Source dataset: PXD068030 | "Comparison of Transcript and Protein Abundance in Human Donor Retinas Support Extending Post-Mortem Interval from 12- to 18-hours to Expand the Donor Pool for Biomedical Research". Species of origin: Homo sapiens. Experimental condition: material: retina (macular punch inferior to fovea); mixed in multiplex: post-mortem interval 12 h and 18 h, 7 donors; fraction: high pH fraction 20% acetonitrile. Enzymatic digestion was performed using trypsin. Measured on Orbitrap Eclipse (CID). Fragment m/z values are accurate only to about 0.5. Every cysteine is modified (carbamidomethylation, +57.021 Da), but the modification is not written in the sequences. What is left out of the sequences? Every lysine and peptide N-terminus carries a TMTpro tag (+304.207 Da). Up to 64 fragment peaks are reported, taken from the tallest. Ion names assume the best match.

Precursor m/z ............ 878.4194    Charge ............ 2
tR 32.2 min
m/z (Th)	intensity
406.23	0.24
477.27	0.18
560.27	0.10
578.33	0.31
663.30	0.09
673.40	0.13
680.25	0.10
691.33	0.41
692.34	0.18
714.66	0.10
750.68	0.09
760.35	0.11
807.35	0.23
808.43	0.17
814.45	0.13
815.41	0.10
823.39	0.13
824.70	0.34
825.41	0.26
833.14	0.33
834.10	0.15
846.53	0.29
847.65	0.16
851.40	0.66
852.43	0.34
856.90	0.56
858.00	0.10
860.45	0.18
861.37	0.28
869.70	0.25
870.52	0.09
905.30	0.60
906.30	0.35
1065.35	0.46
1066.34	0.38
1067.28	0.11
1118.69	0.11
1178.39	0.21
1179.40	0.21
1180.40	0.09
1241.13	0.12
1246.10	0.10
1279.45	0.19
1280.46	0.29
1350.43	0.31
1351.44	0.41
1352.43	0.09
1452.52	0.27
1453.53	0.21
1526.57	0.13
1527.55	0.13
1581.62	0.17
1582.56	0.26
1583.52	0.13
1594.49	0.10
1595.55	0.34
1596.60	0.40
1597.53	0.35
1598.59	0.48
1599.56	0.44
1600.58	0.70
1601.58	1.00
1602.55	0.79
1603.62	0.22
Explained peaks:
mz,ion
680.25,y5
905.30,y7
1065.35,y8
1178.39,y9
1279.45,y10
1350.43,y11
406.23,b1
477.27,b2
578.33,b3
691.33,b4
851.40,b5
1452.52,b10
1581.62,b11
560.27,b3-H2O
673.40,b4-H2O
823.39,a5
692.34,b4 iso1
852.43,b5 iso1
906.30,y7 iso1
1066.34,y8 iso1
1453.53,b10 iso1
Putative IDs:
1. TATLCPQSCEER: 99%
Calculated monoisotopic mass: 1754.8252 Da
Precursor mass error: -0.5 ppm
Share of listed intensity explained: 35%
Bond coverage: 8 of 11
From protein: von Willebrand factor (VWF, P04275)
Position in protein: 1122-1133
Species: Homo sapiens
Measured neutral mass: 1754.824 Da